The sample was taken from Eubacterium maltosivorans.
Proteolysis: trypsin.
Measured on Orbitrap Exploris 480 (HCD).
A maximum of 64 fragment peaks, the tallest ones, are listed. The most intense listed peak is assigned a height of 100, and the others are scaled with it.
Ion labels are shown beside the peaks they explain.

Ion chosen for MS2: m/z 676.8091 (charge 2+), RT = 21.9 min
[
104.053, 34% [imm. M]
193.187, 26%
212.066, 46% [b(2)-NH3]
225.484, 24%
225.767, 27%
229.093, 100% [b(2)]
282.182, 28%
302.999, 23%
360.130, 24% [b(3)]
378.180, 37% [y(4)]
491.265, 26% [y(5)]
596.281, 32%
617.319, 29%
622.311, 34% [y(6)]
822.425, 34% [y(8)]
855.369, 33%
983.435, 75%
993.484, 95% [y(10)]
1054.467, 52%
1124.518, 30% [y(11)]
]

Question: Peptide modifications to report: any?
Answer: No, none.

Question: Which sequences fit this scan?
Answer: NNMGNSLMIGCAK - 0.99